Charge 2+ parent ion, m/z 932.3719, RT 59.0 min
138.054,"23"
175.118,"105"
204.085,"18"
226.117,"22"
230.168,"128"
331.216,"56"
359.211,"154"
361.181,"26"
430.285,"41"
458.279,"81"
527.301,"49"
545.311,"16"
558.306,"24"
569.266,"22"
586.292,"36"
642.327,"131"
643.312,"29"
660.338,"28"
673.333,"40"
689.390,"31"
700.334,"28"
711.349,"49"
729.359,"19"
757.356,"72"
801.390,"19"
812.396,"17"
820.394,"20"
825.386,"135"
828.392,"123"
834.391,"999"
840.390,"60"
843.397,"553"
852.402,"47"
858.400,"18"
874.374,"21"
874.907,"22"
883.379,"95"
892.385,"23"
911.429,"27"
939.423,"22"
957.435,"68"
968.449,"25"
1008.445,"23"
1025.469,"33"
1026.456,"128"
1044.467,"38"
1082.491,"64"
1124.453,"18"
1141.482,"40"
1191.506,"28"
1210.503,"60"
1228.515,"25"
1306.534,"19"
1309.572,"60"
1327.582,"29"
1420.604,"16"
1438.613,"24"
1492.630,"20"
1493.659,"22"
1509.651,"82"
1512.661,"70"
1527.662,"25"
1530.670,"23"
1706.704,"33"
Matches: {"[TMT6plex]-EVS[Phospho]DS[Phospho]EAGGGPQGER": "99%"}
Formula: C65[13C]4H113N20[15N]O35P2
Mass error: +0.3 ppm
Cleavages seen: 10 of 14
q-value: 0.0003
Source protein: HIRA-interacting protein 3 (HIRIP3, Q9BW71)
Protein positions: 368-382
Organism: Homo sapiens
Residues whose order the peaks leave open: S3-S5, P11-Q12, G13-E14
Peaks accounted for:
138.054,"23" = ?
175.118,"105" = y1
204.085,"18" = ?
226.117,"22" = ?
230.168,"128" = whole tag
331.216,"56" = a1
359.211,"154" = b1
361.181,"26" = y3
430.285,"41" = a2
458.279,"81" = b2
527.301,"49" = b3-H3PO4
545.311,"16" = ?
558.306,"24" = ?
569.266,"22" = y5-NH3
586.292,"36" = y5
642.327,"131" = b4-H3PO4
643.312,"29" = y6
660.338,"28" = ?
673.333,"40" = ?
689.390,"31" = ?
700.334,"28" = y7
711.349,"49" = ?
729.359,"19" = ?
757.356,"72" = y8
801.390,"19" = ?
812.396,"17" = ?
820.394,"20" = ?
825.386,"135" = ?
828.392,"123" = y9
834.391,"999" = ?
840.390,"60" = ?
843.397,"553" = ?
852.402,"47" = ?
858.400,"18" = ?
874.374,"21" = ?
874.907,"22" = ?
883.379,"95" = precursor-H3PO4++
892.385,"23" = ?
911.429,"27" = ?
939.423,"22" = y10-H2O
957.435,"68" = y10
968.449,"25" = ?
1008.445,"23" = ?
1025.469,"33" = ?
1026.456,"128" = y11-H3PO4
1044.467,"38" = ?
1082.491,"64" = ?
1124.453,"18" = ?
1141.482,"40" = y12-H3PO4
1191.506,"28" = ?
1210.503,"60" = ?
1228.515,"25" = ?
1306.534,"19" = ?
1309.572,"60" = ?
1327.582,"29" = ?
1420.604,"16" = ?
1438.613,"24" = ?
1492.630,"20" = ?
1493.659,"22" = ?
1509.651,"82" = ?
1512.661,"70" = ?
1527.662,"25" = ?
1530.670,"23" = ?
1706.704,"33" = ?

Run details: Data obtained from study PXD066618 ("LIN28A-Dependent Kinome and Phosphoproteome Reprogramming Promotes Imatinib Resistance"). The sample originates from Homo sapiens. SP3 cleanup, LysC/trypsin digestion, TMT-11plex labelling with pervanadate-treated pTyr booster channel; SH2-superbinder pTyr enrichment then Ti4+-IMAC pSer/pThr enrichment; high-pH reversed-phase fractionation; nanoLC C18 on a Q Exactive Plus in DDA mode. Sample conditions: material: cells; medium: IMDM with GlutaMAX and 10% fetal bovine serum; extract: pSer/pThr phosphopeptides (Ti4+-IMAC). Proteins were cut into peptides with trypsin. MS/MS on Q Exactive Plus, fragmentation by HCD.